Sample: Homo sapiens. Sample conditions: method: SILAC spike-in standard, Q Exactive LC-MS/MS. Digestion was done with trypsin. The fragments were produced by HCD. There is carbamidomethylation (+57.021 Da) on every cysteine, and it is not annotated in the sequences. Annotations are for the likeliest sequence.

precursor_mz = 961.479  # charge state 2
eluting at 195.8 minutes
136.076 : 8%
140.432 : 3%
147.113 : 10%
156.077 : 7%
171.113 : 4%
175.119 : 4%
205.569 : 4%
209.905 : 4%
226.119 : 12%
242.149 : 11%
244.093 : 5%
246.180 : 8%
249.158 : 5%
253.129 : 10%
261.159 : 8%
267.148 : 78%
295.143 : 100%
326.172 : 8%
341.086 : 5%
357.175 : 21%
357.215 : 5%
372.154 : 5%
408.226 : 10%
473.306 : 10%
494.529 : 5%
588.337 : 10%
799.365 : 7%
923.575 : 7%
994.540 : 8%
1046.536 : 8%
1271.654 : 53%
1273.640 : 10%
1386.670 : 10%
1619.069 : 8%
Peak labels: 147.11 y1 +K; 246.18 y2 +V; 473.31 y4 +VQ; 588.34 y5 +D; 1046.54 y9; 1271.65 y11 +PQ; 1386.67 y12 +D; 295.14 b2 +FF; 408.23 b3 +L; 357.22 y3-NH3; 267.15 a2; 226.12 int(PQ); 242.15 int(LQ); 244.09 int(QD); 261.16 int(FL); 357.18 int(LQD)
Assignment: FFLQDPQSQ(+0.98)ELDVQVK 0.95
Mods: deamidation on Q9 | Bond coverage: 9 of 15 | Source protein: Extended synaptotagmin-1 (ESYT1, Q9BSJ8) | Protein's organism: Homo sapiens | Order taken from the database: P6-Q7, S8-L11, V13-Q14